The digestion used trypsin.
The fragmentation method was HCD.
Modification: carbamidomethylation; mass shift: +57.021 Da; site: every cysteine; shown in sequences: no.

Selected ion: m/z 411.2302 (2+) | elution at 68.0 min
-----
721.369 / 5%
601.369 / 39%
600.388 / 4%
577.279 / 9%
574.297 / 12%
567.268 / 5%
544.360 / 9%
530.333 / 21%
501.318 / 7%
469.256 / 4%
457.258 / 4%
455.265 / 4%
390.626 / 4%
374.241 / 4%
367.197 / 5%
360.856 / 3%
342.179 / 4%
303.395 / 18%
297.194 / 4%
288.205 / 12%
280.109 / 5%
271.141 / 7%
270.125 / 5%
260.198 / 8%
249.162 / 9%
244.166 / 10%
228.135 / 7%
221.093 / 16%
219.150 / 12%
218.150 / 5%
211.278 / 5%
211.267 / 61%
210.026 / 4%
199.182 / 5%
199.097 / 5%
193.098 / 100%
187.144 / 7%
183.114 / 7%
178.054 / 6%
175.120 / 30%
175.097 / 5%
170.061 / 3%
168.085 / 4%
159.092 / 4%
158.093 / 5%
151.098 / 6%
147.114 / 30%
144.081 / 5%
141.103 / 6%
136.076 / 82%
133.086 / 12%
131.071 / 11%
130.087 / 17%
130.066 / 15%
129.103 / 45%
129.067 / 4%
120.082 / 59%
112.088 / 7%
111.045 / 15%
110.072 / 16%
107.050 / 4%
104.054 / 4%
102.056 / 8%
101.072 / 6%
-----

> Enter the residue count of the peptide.
8 residues.

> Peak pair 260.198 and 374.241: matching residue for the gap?
Gap of 114.043 observed, consistent with residue mass 114.043 for asparagine (N).

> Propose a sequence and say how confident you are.
GYAGVNLK (confidence 98%)

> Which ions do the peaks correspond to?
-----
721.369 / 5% ?
601.369 / 39% y6
600.388 / 4% ?
577.279 / 9% ?
574.297 / 12% ?
567.268 / 5% ?
544.360 / 9% ?
530.333 / 21% y5
501.318 / 7% ?
469.256 / 4% ?
457.258 / 4% ?
455.265 / 4% ?
390.626 / 4% ?
374.241 / 4% y3
367.197 / 5% ?
360.856 / 3% ?
342.179 / 4% int(AGVN)
303.395 / 18% ?
297.194 / 4% ?
288.205 / 12% ?
280.109 / 5% ?
271.141 / 7% int(GVN)
270.125 / 5% ?
260.198 / 8% y2
249.162 / 9% ?
244.166 / 10% ?
228.135 / 7% int(AGV)
221.093 / 16% b2
219.150 / 12% ?
218.150 / 5% ?
211.278 / 5% ?
211.267 / 61% ?
210.026 / 4% ?
199.182 / 5% ?
199.097 / 5% ?
193.098 / 100% a2
187.144 / 7% ?
183.114 / 7% ?
178.054 / 6% ?
175.120 / 30% ?
175.097 / 5% ?
170.061 / 3% ?
168.085 / 4% ?
159.092 / 4% ?
158.093 / 5% ?
151.098 / 6% ?
147.114 / 30% y1
144.081 / 5% ?
141.103 / 6% ?
136.076 / 82% imm. Y
133.086 / 12% ?
131.071 / 11% ?
130.087 / 17% y1-17
130.066 / 15% ?
129.103 / 45% y1-18
129.067 / 4% ?
120.082 / 59% ?
112.088 / 7% ?
111.045 / 15% ?
110.072 / 16% ?
107.050 / 4% ?
104.054 / 4% ?
102.056 / 8% ?
101.072 / 6% ?
-----

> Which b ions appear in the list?
b2.